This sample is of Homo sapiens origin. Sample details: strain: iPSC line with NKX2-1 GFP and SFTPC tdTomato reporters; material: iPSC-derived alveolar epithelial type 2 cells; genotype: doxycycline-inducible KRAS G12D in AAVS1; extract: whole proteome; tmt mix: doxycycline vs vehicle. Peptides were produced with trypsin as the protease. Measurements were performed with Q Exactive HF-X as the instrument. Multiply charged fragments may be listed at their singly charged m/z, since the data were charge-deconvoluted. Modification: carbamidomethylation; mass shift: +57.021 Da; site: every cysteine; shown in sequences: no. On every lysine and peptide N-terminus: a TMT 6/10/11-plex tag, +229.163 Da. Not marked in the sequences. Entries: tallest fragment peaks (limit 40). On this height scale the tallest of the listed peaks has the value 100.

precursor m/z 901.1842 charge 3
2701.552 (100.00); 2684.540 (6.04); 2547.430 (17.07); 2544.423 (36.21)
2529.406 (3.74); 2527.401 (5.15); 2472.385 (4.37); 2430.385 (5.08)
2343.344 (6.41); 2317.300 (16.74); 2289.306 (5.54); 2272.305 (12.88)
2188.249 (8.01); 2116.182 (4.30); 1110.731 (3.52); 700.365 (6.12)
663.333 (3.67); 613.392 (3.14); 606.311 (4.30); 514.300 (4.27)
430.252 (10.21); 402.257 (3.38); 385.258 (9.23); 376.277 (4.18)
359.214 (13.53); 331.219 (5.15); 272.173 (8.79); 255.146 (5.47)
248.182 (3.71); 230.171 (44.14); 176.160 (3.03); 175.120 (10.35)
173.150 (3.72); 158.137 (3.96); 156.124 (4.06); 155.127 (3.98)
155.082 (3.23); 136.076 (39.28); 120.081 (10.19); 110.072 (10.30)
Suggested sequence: EAPILKEFKEEGEEIPR - confident
Formula: C114[13C]12H204N25[15N]3O36 | Monoisotopic mass: 2700.5307 Da | Share of listed intensity explained: 63% | Backbone bonds with an ion: 8 of 16 | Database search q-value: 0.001 | Species: Homo sapiens
Fragment annotation: 2701.552 parent+, 230.171 cleaved tag, 2317.300 b14+, 359.214 b1+, 2272.305 y15+, 175.120 y1+, 430.252 b2+, 120.081 imm F, 385.258 y3+, 272.173 y2+, 2188.249 b13+, 2343.344 y16+, 700.365 y6+, 2289.306 a14+, 255.146 y2-NH3+, 331.219 a1+, 2430.385 b15+, 514.300 y4+, 1110.731 b6+, 402.257 a2+